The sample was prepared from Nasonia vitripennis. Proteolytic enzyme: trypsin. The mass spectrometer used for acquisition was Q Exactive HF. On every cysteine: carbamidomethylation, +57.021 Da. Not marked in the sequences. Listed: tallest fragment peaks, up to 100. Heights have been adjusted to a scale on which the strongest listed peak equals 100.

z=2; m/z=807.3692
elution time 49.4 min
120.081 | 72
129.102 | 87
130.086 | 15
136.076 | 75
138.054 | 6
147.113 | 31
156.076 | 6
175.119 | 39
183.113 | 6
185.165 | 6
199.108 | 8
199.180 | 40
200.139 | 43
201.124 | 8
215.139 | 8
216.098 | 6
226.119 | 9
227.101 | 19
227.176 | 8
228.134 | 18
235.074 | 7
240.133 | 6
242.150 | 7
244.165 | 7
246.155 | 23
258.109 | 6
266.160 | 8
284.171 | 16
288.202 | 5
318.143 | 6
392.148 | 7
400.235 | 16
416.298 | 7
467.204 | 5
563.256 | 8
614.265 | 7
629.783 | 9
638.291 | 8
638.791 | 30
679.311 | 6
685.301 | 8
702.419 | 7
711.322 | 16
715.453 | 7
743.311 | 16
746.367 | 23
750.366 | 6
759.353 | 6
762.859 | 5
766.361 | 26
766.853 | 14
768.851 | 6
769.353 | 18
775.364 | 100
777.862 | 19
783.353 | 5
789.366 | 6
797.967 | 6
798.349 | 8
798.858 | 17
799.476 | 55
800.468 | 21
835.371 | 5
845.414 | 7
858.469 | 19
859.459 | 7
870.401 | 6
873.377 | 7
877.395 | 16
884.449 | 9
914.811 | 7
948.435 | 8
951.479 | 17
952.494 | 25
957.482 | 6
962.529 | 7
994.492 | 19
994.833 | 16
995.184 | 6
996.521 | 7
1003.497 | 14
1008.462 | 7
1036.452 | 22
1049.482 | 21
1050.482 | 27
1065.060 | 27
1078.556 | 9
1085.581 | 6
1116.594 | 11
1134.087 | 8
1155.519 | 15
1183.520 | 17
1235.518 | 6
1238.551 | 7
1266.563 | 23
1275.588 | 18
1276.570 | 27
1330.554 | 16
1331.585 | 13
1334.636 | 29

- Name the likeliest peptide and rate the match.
  1. SFRGDFYYFM(+15.99)HK (good)

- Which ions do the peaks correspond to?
  775.364 is precursor-CH4SO 2+ | 129.102 is y1-H2O | 136.076 is immonium Y | 120.081 is immonium F | 147.113 is y1 | 1266.563 is b10-CH4SO | 1036.452 is b8 | 1183.520 is b9 | 284.171 is y2 | 1330.554 is b10 | 1155.519 is a9 | 130.086 is y1-NH3 | 266.160 is y2-H2O | 563.256 is b5 | 798.349 is precursor-H2O 2+ | 1008.462 is a8

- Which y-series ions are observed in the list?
  y1 and y2.

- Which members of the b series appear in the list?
  b5, b8, b9 and b10.